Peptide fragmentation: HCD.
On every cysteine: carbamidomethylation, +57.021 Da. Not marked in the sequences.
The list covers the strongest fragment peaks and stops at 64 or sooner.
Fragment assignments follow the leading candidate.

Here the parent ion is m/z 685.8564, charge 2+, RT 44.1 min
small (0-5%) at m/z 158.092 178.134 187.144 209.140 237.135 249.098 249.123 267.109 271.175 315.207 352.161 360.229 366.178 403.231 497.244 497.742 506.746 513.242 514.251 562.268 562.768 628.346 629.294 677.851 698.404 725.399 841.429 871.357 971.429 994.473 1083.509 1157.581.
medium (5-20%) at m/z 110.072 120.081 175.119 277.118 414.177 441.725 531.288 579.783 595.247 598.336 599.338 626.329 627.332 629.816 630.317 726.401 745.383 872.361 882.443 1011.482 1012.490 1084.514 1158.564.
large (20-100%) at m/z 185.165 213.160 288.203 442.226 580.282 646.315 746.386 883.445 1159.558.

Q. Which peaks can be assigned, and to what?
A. 288.203 -> y2; 185.165 -> a2; 213.160 -> b2; 646.315 -> y5; 745.383 -> y6; 882.443 -> y7; 441.725 -> y7++; 531.288 -> y4; 120.081 -> Imm-F; 110.072 -> Imm-H; 175.119 -> y1; 414.177 -> internal FEH; 1158.564 -> y9; 579.783 -> y9++; 626.329 -> b5; 277.118 -> internal FE; 1011.482 -> y8; 598.336 -> a5; 237.135 -> internal HV; 360.229 -> b3; 267.109 -> internal EH; 249.123 -> internal FE-CO; 725.399 -> b6; 249.098 -> internal EH-H2O; 513.242 -> internal VFEH; 209.140 -> internal HV-CO; 271.175 -> y2-NH3; 1083.509 -> b9; 629.294 -> y5-NH3; 158.092 -> y1-NH3; 403.231 -> y3; 366.178 -> internal EHV; 352.161 -> internal HVD; 497.244 -> y8-H2O++

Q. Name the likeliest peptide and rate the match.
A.
1) LVFEHVDQDLR (0.99)